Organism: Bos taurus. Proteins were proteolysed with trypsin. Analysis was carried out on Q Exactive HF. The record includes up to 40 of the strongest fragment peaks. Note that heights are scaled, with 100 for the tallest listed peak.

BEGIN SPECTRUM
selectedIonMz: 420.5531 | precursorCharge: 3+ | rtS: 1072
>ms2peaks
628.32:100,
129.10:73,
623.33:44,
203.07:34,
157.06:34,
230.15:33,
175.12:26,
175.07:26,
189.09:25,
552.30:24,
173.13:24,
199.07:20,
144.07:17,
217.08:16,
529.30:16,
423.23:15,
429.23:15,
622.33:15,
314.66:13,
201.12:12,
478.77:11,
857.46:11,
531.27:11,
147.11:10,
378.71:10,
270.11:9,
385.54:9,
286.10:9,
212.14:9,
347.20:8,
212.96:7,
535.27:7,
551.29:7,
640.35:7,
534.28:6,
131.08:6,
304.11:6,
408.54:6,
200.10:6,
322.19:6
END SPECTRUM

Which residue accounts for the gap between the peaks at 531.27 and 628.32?
The spacing of 97.05 matches proline (P), whose residue mass is 97.05.

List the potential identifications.
* SDTVTKPGPAMR 0.99

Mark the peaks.
175.07 is a2 | 175.12 is y1 | 203.07 is b2 | 286.10 is b3-H2O | 304.11 is b3 | 314.66 is y6^2 | 378.71 is y7^2 | 429.23 is y8^2 | 478.77 is y9^2 | 529.30 is y10^2 | 531.27 is y5 | 628.32 is y6 | 857.46 is y8

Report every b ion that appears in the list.
b2 and b3.

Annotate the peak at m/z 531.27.
m/z 531.27 corresponds to y5, i.e. the last 5 residues (GPAMR), charge 1+.

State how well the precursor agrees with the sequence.
The expected m/z is 420.5519, making the error +2.8 ppm.